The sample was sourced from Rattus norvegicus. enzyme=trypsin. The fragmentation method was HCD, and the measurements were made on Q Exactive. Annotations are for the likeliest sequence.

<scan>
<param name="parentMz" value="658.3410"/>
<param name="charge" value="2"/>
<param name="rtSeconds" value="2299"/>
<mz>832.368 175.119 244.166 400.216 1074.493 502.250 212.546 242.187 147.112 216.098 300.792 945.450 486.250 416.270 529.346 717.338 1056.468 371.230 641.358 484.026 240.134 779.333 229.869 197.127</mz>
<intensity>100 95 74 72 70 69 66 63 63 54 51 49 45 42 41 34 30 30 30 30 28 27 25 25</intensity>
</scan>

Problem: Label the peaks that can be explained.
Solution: 147.112 [y1]; 216.098 [int(GSA)]; 242.187 [b2]; 371.230 [b3]; 502.250 [y4]; 717.338 [y7]; 832.368 [y8]; 945.450 [y9]; 1074.493 [y10]

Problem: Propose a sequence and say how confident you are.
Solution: LKELN[Deamidated]GSAPEEK
Estimated probability: 99%
Alternatives: nothing close

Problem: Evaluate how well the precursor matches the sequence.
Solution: The m/z should be 658.3406 in theory, so the error is +0.6 ppm.

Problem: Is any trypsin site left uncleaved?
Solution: n = 1; after K2.